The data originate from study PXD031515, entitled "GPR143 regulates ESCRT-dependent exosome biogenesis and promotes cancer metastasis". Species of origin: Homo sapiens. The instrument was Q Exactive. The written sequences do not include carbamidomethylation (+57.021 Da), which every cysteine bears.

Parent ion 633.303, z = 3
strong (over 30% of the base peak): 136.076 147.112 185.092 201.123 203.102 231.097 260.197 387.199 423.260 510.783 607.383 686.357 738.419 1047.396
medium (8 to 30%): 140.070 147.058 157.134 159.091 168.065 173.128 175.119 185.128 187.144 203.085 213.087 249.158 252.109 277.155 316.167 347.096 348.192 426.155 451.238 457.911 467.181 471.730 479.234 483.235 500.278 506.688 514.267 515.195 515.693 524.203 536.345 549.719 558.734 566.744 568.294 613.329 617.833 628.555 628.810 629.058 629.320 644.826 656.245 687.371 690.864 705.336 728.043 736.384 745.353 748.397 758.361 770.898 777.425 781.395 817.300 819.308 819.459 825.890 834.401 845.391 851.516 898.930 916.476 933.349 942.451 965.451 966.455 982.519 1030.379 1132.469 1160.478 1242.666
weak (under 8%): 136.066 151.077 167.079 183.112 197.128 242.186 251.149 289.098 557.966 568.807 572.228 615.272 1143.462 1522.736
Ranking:
  (+42.01)-CS(+79.97)AFRVLGDSFLYIK (confidence 0.50)
  (+42.01)-CSAFRVLGDS(+79.97)FLYIK (confidence 0.40)
Same sequence; the site is what is uncertain.
Precursor neutral mass: 1896.887 Da
Peak labels (top candidate):
- immonium Y, 136.076
- y1, 147.112
- y2, 260.197
- y3, 423.260
- y4, 536.345
- b6-H3PO4, 745.353
- y10-H2O 2+, 568.807
- y2-H2O, 242.186